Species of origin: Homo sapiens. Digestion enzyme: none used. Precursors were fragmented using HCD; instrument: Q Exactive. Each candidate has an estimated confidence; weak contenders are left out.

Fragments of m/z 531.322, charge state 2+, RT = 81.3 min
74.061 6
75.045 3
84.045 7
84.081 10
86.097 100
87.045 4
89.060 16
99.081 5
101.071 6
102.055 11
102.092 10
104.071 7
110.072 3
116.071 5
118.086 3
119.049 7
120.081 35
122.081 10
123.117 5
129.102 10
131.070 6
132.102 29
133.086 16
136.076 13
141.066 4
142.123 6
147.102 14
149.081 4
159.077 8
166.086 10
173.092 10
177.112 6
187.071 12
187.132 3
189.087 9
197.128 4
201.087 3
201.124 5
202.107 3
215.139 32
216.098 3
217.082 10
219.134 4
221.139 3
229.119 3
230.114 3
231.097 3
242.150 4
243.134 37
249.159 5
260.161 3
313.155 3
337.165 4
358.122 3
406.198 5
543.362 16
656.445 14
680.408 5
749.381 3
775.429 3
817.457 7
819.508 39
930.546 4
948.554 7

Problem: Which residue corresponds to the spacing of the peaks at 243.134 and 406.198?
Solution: The residue mass of tyrosine (Y) is 163.063, which matches the gap of 163.064.

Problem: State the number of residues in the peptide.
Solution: It contains 9 residues.

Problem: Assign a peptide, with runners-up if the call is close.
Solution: LEYIARAIL [99%]

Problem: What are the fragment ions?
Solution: 84.045 (E-H2O immonium), 86.097 (L/I immonium), 102.055 (E immonium), 132.102 (y1), 136.076 (Y immonium), 215.139 (a2), 243.134 (b2), 406.198 (b3), 543.362 (y5), 656.445 (y6), 817.457 (b7), 819.508 (y7), 930.546 (b8), 948.554 (y8)

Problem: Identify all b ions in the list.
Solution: b2, b3, b7 and b8.